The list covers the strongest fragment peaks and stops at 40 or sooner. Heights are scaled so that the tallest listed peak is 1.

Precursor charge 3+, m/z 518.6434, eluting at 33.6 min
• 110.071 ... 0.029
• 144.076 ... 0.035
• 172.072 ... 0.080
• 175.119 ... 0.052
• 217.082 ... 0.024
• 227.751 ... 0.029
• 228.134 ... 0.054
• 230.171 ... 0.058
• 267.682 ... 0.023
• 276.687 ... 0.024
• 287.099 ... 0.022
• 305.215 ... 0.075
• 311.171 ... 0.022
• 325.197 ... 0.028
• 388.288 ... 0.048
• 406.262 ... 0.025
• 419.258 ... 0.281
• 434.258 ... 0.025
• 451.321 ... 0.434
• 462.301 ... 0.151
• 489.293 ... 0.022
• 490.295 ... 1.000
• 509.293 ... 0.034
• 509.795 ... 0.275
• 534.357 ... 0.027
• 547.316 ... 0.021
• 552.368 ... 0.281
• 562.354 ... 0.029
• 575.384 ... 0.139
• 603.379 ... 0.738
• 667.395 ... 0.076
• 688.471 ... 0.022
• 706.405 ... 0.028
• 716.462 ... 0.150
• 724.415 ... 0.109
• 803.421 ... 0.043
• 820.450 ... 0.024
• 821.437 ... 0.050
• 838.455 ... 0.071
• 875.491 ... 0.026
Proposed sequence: [TMTpro]-NALLNGDTK[TMTpro], 0.99
Mods: a TMTpro tag on the N-terminus and a TMTpro tag on K9
Molecular formula: C55[13C]14H118N14[15N]4O21
Error: +0.9 ppm
Explained intensity: 84%
Protein match: BTB/POZ domain-containing protein 9 (BTBD9, Q96Q07)
Residues: 445-453
Organism: Homo sapiens
Measured neutral mass: 1552.908 Da
Fragment matches:
  451.321 y1
  552.368 y2
  276.687 y2^2
  667.395 y3
  724.415 y4
  838.455 y5
  419.258 b1
  490.295 b2
  603.379 b3
  716.462 b4
  534.357 y2-H2O
  267.682 y2-H2O^2
  325.197 y3-H2O^2
  706.405 y4-H2O
  820.450 y5-H2O
  821.437 y5-NH3
  462.301 a2
  575.384 a3
  688.471 a4
  144.076 int(NG-CO)
  172.072 int(NG)
  217.082 int(DT)
  228.134 int(LN)
  287.099 int(NGD)
  305.215 tag ion

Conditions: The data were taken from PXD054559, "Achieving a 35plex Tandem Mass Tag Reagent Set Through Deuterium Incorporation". The sample was prepared from Homo sapiens. Recorded for this sample: material: cells. Peptides were produced with trypsin as the protease. The technique used to fragment the peptides was HCD.